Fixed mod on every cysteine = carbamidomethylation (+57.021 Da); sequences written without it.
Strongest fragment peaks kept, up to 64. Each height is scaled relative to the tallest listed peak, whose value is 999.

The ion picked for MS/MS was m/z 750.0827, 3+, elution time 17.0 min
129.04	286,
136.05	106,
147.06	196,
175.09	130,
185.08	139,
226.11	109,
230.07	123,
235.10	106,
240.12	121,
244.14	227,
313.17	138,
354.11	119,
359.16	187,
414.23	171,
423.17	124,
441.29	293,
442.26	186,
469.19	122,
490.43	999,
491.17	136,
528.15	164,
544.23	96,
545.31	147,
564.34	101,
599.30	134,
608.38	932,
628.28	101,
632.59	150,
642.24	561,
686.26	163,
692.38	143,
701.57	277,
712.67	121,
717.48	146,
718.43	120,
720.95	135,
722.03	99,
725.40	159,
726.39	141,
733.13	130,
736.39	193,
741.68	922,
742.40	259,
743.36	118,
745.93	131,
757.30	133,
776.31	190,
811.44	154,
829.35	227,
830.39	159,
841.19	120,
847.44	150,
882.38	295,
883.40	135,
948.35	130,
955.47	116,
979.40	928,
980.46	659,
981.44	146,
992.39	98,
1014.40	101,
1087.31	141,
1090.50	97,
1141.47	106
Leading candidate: KQLTATVSPSQQPPQLQTAPK
Estimated confidence: 90%
Mods: none
Molecular formula: C98H166N28O32
Error: +1.8 ppm
Explained intensity: 36%
Precursor neutral mass: 2247.226 Da
Ions assigned:
y1	147.06
y2	244.14
y5	544.23
y8	882.38
y9	979.40
y9(2+)	490.43
b7	742.40
b8	829.35
b11	1141.47
y2-H2O	226.11
y10-NH3	1090.50
b8-H2O	811.44
y1-H2O or b2(2+)	129.04
b7 M+1	743.36
y8 M+1	883.40
y9 M+1	980.46

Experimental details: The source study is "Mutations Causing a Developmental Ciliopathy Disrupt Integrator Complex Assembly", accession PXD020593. Organisms in this study: Drosophila melanogaster and Homo sapiens. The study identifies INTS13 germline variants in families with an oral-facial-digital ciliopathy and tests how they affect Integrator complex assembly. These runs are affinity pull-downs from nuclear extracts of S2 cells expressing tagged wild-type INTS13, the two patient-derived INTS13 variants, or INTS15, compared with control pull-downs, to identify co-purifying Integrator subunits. Digestion was done with trypsin. Recorded on Orbitrap Fusion. Fragments were measured at unit resolution, so match them within 0.5 m/z.